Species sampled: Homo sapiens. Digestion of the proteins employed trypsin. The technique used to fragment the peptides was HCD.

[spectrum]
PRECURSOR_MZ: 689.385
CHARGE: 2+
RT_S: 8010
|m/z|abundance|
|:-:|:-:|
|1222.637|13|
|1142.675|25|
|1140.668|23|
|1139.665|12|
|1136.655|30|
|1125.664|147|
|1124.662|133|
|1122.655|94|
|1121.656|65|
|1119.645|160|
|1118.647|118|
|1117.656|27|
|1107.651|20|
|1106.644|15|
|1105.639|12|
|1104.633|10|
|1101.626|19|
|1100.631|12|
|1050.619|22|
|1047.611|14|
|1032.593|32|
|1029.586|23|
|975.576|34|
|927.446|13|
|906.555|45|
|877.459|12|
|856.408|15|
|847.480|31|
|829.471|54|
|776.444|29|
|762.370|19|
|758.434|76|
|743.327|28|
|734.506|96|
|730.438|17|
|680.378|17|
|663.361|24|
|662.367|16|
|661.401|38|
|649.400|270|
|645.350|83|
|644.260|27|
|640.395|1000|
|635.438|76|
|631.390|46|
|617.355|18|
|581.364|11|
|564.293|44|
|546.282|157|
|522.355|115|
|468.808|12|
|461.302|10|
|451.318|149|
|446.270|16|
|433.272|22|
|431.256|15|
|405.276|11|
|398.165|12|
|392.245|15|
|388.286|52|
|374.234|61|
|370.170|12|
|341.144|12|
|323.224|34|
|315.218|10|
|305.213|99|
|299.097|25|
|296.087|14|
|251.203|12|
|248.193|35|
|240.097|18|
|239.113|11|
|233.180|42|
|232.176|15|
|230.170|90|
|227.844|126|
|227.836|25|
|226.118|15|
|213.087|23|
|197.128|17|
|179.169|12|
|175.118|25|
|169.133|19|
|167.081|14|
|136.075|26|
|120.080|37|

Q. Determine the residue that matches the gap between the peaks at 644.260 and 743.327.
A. The difference is 99.067, which corresponds to valine (V), residue mass 99.068.

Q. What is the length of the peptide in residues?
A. A total of 7 residues.

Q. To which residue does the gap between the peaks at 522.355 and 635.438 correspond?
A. The spacing comes out at 113.083. That corresponds to leucine or isoleucine (L/I), residue mass 113.084.

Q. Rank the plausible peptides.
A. (tmtpro)-S(ph)GDVLAK(tmtpro)
Conf.: confident, 99%

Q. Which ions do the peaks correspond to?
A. cleaved tag (305.213), b(2)-H3PO4+ (431.256), y(1)+ (451.318), y(2)+ (522.355), b(3)-H3PO4+ (546.282), y(3)+ (635.438), prec-H3PO4++ (640.395), b(3)+ (644.260), b(4)-H3PO4+ (645.350), prec-H2O++ (680.378), y(4)+ (734.506), b(4)+ (743.327), b(5)-H3PO4+ (758.434), b(6)-H3PO4+ (829.471), b(5)+ (856.408), y(6)+ (906.555), b(6)+ (927.446)

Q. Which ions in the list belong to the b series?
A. b3, b4, b5 and b6.

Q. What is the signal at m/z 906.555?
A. That's y(6)+ at m/z 906.555, in other words the last 6 residues (GDVLAK), charge 1+.

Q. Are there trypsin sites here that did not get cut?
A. Count: 0.